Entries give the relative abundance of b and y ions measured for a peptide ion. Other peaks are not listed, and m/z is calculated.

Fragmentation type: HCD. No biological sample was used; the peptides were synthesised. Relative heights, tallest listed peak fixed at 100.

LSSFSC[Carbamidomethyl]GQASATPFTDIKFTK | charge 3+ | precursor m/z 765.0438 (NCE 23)
147.113 (8) y1
201.123 (43) b2
288.155 (6) b3
435.224 (6) b4
522.256 (4) b5
548.805 (69) y9(2+)
599.329 (16) y10(2+)
634.848 (4) y11(2+)
678.364 (14) y12(2+)
713.882 (14) y13(2+)
806.422 (44) y15(2+)
852.483 (12) y7
886.438 (45) y16(2+)
929.954 (100) y17(2+)
999.551 (6) y8
1003.488 (47) y18(2+)
1047.004 (84) y19(2+)
1090.520 (37) y20(2+)
1096.604 (56) y9

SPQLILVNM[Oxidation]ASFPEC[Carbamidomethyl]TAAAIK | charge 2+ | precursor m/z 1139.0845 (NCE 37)
147.113 (14) y1
185.092 (10) b2
260.197 (6) y2
313.151 (57) b3
331.234 (11) y3
402.271 (18) y4
426.235 (100) b4
473.308 (12) y5
539.319 (55) b5
574.356 (16) y6
652.403 (26) b6
734.387 (16) y7
751.471 (12) b7
960.482 (90) y9
1107.550 (24) y10
1194.582 (21) y11
1265.620 (10) y12
1526.698 (4) y14

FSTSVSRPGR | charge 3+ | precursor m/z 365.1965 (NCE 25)
175.119 (10) y1
235.108 (4) b2
286.667 (3) y5(2+)
329.193 (4) y3
336.201 (3) y6(2+)
379.717 (16) y7(2+)
430.241 (65) y8(2+)
473.757 (100) y9(2+)